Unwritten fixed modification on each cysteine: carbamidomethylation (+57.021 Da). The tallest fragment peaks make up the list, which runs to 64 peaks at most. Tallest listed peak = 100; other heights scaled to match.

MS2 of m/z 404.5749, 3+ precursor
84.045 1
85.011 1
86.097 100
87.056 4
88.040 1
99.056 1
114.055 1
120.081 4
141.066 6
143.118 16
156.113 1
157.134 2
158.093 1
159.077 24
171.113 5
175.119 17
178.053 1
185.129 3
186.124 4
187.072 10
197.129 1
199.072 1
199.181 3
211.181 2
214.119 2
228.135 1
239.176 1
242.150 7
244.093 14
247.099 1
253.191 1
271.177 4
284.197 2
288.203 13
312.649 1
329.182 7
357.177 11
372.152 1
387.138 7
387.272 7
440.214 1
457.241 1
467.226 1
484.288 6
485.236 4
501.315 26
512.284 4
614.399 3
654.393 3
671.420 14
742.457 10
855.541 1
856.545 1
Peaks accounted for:
86.10,immonium L/I
87.06,immonium N
88.04,a1+
143.12,int. GI-CO
157.13,int. IA-CO
158.09,y1-NH3+
159.08,a2+
171.11,int. GI
175.12,y1+
185.13,int. IA
186.12,int. NV-CO
187.07,b2+
214.12,int. NV
228.14,int. LN
242.15,int. AGI
244.09,b3+
271.18,y2-NH3+
284.20,int. GII
288.20,y2+
329.18,a4+
357.18,b4+
387.27,y3+
484.29,y4-NH3+
501.32,y4+
614.40,y5+
654.39,y6-NH3+
671.42,y6+
742.46,y7+
855.54,y8+
856.55,y8+ isotope
Peptide matches:
  DAGIIAGLNVLR [0.99]
Modified residues: none
Elemental formula: C53H94N16O16
Mass error: -0.4 ppm
Matched intensity: 87%
Bond coverage: 10 of 11
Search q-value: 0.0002
Residues whose order the peaks leave open: D1-A2

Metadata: The digesting enzyme was trypsin. Measured on Q Exactive.